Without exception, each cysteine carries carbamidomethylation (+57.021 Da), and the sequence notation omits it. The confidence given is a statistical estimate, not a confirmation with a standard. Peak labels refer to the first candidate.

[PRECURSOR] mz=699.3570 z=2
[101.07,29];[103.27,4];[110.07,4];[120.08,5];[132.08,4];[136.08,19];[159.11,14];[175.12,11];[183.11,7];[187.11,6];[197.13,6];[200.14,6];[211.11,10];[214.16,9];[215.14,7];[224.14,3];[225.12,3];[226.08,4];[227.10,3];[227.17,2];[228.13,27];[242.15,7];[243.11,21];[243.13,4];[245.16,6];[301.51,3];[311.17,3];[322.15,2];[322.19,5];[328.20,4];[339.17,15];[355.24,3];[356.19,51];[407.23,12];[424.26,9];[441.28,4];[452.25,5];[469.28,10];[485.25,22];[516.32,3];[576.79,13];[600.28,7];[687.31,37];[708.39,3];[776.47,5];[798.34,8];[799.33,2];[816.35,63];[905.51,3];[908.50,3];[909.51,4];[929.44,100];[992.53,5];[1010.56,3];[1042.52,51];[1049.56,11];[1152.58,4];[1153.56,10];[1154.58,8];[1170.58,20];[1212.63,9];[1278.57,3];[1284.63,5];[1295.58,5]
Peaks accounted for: 101.07 imm Q | 120.08 imm F | 136.08 imm Y | 175.12 y1 | 200.14 a2 | 211.11 b2-NH3 | 214.16 int. QL-CO | 215.14 int. LE-CO | 225.12 int. LE-H2O | 227.17 int. LL | 228.13 b2 | 242.15 int. QL | 243.11 int. NQ | 243.13 int. LE | 322.19 y2 | 328.20 a3 | 339.17 b3-NH3 | 355.24 int. QLL | 356.19 b3 | 441.28 a4 | 452.25 b4-NH3 | 469.28 b4 | 485.25 y3 | 576.79 y9-H2O^2+ | 600.28 y4 | 687.31 y5 | 798.34 y6-H2O | 799.33 y6-NH3 | 816.35 y6 | 929.44 y7 | 1042.52 y8 | 1153.56 y9-NH3 | 1170.58 y9 | 1284.63 y10
Best candidate: LNQLLESDYFR [99%]
PTMs: none
Precursor error: +0.5 ppm
Bond coverage: 10 of 10
Residues the ladder does not order: none
Probably co-isolated: SVYGSEFIQQLK (2+), giving 187.11 b2 | 516.32 y4 | 776.47 y6 | 905.51 y7 | 1049.56 y9 | 1212.63 y10

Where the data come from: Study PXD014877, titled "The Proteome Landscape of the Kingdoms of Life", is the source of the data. The sample: organism: Gallus gallus; fraction: high-pH fraction 7. Protease used: trypsin. MS/MS on Q Exactive, fragmentation by HCD.